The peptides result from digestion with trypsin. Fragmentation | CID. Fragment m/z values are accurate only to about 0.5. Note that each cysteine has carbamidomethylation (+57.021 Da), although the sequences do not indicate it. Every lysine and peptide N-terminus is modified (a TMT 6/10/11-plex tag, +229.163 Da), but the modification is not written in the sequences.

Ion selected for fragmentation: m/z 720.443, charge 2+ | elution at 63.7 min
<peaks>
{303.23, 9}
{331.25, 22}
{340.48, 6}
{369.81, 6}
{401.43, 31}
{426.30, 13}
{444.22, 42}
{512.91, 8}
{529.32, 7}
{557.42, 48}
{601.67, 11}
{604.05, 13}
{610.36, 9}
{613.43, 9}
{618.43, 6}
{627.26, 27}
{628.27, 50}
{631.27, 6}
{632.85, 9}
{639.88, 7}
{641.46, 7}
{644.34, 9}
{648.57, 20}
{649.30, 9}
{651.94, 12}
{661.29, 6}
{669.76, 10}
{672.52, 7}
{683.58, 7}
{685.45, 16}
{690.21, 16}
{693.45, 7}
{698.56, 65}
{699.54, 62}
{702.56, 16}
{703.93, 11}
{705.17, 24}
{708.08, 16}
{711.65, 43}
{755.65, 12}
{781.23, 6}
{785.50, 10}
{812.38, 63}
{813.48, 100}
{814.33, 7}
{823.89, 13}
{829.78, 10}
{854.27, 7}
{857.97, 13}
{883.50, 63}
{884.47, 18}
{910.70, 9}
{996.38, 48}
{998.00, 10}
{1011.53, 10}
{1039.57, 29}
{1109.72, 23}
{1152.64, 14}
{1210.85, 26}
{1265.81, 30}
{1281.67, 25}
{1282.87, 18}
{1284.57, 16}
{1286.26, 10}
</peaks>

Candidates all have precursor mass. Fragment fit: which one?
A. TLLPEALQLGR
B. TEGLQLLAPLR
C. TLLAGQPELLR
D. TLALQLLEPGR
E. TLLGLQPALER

C fits best.

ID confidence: 99%
Peak identities: 303.23 = a1 | 331.25 = b1 | 401.43 = y3 | 426.30 = b2-H2O | 444.22 = b2 | 529.32 = a3 | 557.42 = b3 | 610.36 = b4-H2O or y5-NH3 | 627.26 = y5 | 628.27 = b4 | 685.45 = b5 | 711.65 = parent-H2O++ | 755.65 = y6 | 785.50 = a6 | 812.38 = y7 | 813.48 = b6 | 814.33 = b6 isotope | 883.50 = y8 | 884.47 = y8 isotope | 910.70 = b7 | 996.38 = y9 | 1039.57 = b8 | 1109.72 = y10 | 1152.64 = b9 | 1265.81 = b10